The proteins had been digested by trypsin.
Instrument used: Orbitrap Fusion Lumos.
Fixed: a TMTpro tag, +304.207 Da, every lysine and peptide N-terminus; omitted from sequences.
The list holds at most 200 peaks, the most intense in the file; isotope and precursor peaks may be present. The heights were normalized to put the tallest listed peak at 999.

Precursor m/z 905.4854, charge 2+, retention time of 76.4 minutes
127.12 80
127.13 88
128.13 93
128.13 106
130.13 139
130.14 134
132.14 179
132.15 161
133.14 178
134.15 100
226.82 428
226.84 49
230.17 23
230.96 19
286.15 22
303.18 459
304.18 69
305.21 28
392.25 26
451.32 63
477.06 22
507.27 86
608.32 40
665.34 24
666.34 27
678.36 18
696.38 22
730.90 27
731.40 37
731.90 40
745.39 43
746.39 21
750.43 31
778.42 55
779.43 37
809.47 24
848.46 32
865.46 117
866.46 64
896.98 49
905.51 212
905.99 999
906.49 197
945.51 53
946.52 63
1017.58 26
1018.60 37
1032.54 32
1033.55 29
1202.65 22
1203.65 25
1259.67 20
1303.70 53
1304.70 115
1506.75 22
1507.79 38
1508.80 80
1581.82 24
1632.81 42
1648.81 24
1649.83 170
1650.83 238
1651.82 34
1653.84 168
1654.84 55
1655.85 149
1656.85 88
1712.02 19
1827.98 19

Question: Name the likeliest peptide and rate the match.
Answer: SDTGLSPGLFLDQR, 0.99

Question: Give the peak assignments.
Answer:
127.12 reporter
127.13 reporter
128.13 reporter
128.13 reporter
130.13 reporter
130.14 reporter
132.14 reporter
132.15 reporter
133.14 reporter
134.15 reporter
286.15 y2-NH3+
303.18 y2+
304.18 y2+ isotope
305.21 intact tag
392.25 b1+
507.27 b2+
608.32 b3+
665.34 b4+
678.36 y5+
750.43 a5+
778.42 b5+
779.43 b5+ isotope
848.46 y7+
865.46 b6+
866.46 b6+ isotope
896.98 parent-NH3++
945.51 y8+
946.52 y8+ isotope
1032.54 y9+
1033.55 y9+ isotope
1202.65 y11+
1203.65 y11+ isotope
1303.70 y12+
1507.79 b12+

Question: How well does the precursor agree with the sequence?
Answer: With a calculated m/z of 905.4869, the error comes to -1.7 ppm.

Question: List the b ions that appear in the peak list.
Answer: b1, b2, b3, b4, b5, b6 and b12.

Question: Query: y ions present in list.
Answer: y2, y5, y7, y8, y9, y11 and y12.

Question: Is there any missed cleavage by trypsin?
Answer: None were missed.